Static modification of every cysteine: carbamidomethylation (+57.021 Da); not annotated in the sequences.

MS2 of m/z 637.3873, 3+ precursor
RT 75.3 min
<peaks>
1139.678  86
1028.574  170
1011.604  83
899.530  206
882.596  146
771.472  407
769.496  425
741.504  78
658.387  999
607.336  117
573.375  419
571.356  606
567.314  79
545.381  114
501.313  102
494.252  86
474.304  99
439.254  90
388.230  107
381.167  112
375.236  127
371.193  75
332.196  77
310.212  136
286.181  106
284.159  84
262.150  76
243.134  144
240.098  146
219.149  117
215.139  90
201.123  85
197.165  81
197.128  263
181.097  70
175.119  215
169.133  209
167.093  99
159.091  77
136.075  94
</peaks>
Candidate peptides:
- KIFALPVIEQISPVLSR [99%]
PTMs: none | Formula: C90H152N22O23 | Theoretical neutral mass: 1909.1401 Da | Bond coverage: 11 of 16 | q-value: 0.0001 | Species: Escherichia coli | Observed mass: 1909.140 Da
Peak identities:
m/z 169.133: PV-CO internal
m/z 175.119: y1+
m/z 197.128: PV internal
m/z 201.123: IS internal
m/z 215.139: IE-CO internal
m/z 243.134: IE internal
m/z 262.150: y2+
m/z 284.159: SPV internal
m/z 286.181: y5++
m/z 310.212: LPV internal
m/z 332.196: IFA internal
m/z 371.193: IEQ internal
m/z 375.236: y3+
m/z 439.254: PVIE internal
m/z 474.304: y4+
m/z 545.381: a5+
m/z 567.314: PVIEQ internal
m/z 571.356: y5+
m/z 573.375: b5+
m/z 658.387: y6+
m/z 741.504: a7+
m/z 769.496: b7+
m/z 771.472: y7+
m/z 899.530: y8+
m/z 1028.574: y9+
m/z 1139.678: b10+

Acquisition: Species sampled: Escherichia coli. Cleaved with trypsin. Measured on Q Exactive (HCD).